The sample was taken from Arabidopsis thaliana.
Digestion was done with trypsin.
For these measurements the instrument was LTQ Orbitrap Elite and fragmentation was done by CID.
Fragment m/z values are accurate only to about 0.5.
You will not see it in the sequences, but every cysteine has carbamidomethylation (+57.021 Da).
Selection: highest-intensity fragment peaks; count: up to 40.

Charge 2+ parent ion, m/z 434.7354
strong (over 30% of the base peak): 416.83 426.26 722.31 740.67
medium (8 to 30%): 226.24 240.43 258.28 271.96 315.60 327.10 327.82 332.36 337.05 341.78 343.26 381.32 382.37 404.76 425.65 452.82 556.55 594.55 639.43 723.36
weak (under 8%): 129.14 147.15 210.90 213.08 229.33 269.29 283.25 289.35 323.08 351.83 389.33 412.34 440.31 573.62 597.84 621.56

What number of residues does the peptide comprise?
8 residues in total.

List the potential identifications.
RDAPPGQK, probability 98%

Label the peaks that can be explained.
ion	m/z
y1	147.15
y2-NH3	258.28
b2	271.96
y3	332.36
b3	343.26
parent-H2O(2+)	425.65
b4	440.31
b6	594.55
b7	722.31
b7 iso1	723.36

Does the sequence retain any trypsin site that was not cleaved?
1 (after R1).

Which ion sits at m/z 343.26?
At m/z 343.26 the ion is b3, which denotes the first 3 residues (RDA), charge 1+.

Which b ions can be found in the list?
b2, b3, b4, b6 and b7.

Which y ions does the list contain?
y1 and y3.